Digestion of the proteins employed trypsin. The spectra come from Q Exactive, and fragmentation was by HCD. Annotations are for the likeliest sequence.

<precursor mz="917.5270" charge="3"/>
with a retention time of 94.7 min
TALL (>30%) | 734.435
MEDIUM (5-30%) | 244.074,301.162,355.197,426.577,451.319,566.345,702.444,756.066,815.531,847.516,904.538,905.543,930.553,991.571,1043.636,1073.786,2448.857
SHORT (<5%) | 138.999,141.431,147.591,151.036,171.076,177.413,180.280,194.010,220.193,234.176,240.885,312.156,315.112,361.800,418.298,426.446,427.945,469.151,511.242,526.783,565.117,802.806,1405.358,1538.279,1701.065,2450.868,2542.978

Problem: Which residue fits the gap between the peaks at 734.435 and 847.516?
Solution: The match is leucine or isoleucine (L/I): gap 113.081, residue mass 113.084.

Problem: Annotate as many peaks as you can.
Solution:
* 451.319 = y1
* 566.345 = y2
* 734.435 = y4
* 847.516 = y5
* 904.538 = y6
* 991.571 = y7
* 418.298 = b1
* 702.444 = b4
* 815.531 = b5
* 930.553 = b6
* 1043.636 = b7
* 355.197 = internal SGIP
* 905.543 = y6 13C

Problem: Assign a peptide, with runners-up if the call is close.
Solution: [TMTpro]-IGNILDLC[Carbamidomethyl]TALSALSGIPADK[TMTpro]
Conf.: very high

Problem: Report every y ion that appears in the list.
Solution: y1, y2, y4, y5, y6 and y7.

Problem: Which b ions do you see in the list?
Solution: b1, b4, b5, b6 and b7.

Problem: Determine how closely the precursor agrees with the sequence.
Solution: With a calculated m/z of 917.5254, the error comes to +1.7 ppm.